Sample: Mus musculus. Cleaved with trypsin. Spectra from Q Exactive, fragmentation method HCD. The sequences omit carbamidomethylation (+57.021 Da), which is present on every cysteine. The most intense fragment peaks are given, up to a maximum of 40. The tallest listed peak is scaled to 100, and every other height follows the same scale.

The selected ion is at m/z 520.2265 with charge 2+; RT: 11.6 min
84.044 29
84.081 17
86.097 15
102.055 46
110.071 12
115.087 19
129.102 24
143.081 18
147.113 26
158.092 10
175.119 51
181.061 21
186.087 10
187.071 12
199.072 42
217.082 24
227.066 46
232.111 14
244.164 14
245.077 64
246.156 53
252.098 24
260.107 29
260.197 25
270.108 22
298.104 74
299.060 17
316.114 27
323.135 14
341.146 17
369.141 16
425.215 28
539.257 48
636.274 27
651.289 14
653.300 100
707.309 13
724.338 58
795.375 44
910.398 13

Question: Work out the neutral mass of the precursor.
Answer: Taking the proton mass 1.00728 off the m/z and then multiplying by 2 gives 1038.438 Da.

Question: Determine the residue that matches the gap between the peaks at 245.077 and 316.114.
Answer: The gap equals 71.037 and corresponds to alanine (A), which has a residue mass of 71.037.

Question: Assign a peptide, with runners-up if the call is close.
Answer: {"EDAAEDYAR": "99%"}

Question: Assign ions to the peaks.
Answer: 84.044 = immonium E-H2O; 102.055 = a1; 115.087 = internal-AA-CO; 143.081 = internal-AA; 158.092 = y1-NH3; 175.119 = y1; 187.071 = internal-DA; 217.082 = a2; 227.066 = b2-H2O; 245.077 = b2; 246.156 = y2; 298.104 = b3-H2O; 316.114 = b3; 369.141 = b4-H2O; 636.274 = y5-NH3; 653.300 = y5; 707.309 = y6-NH3; 724.338 = y6; 795.375 = y7; 910.398 = y8